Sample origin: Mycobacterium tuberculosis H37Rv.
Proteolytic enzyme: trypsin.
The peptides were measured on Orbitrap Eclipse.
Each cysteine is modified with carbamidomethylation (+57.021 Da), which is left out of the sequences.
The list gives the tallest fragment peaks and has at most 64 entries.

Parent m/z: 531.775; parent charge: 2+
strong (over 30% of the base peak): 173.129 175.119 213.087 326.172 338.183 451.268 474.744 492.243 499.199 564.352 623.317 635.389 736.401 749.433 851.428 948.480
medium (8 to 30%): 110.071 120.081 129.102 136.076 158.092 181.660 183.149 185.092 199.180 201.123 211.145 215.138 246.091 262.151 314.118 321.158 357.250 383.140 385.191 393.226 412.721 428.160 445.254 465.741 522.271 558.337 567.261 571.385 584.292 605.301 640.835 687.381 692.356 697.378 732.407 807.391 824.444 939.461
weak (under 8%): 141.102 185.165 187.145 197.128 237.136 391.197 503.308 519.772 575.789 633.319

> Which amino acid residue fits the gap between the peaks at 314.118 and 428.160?
Difference 114.042, in line with asparagine (N) (residue mass 114.043).

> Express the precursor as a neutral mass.
That works out to 1061.535 Da: (m/z − 1.00728) × 2.

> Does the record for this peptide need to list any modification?
Yes. Present: cyclisation to pyroglutamate on the N-terminus.

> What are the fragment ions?
- y1, 175.12
- y2, 338.18
- y3, 451.27
- y4, 564.35
- y5, 635.39
- y6, 749.43
- b3, 314.12
- b4, 428.16
- b5, 499.20
- y1-NH3, 158.09
- y2-NH3, 321.16
- y6-NH3, 732.41
- imm(Y), 136.08

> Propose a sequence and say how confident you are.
{"(-17.03)-QAMNAILYR": "99%"}
Likely also present: LPDITEFAR, charge 2, m/z 531.29; its peaks: b2 211.15, b3 326.17, y3 393.23, y4 522.27, y5 623.32, y6 736.40, y7 851.43, y8 948.48